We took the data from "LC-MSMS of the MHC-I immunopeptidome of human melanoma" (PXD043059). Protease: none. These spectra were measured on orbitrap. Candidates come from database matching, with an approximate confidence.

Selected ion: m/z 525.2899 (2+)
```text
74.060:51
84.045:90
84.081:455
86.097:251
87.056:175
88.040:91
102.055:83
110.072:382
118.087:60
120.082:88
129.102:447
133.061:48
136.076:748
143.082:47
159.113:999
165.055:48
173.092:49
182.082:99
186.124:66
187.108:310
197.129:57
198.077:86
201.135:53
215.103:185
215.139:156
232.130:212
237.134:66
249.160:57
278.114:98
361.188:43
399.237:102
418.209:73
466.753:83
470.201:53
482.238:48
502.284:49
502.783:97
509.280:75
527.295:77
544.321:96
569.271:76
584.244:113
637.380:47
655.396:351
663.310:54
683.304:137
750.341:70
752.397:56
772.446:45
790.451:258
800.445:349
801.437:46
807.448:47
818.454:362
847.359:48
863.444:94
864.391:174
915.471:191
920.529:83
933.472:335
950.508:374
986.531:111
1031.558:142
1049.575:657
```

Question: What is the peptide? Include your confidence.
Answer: ELRQKYNV
P(correct): 0.99

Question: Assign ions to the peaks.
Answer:
- immonium E-H2O, 84.045
- immonium K-NH3, 84.081
- immonium L/I, 86.097
- immonium N, 87.056
- a1, 102.055
- y1, 118.087
- immonium Y, 136.076
- y2-NH3, 215.103
- a2, 215.139
- y2, 232.130
- b3, 399.237
- b7++, 466.753
- b4-H2O, 509.280
- b4, 527.295
- b5-H2O, 637.380
- b5, 655.396
- b6-H2O, 800.445
- y6, 807.448
- b6, 818.454
- b7-NH3, 915.471
- y7, 920.529
- prec, 1049.575

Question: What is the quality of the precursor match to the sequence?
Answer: Compared with the calculated m/z (525.2905), the error amounts to -1.2 ppm.

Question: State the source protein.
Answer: Ribosomal protein uL24-like (RPL26L1, Q9UNX3), residues 37 to 44 (shared; other genes: 1).

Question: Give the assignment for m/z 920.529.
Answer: mz=920.529; ion=y7; description=the last 7 residues (LRQKYNV), charge 1+

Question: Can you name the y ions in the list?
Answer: y1, y2, y6 and y7.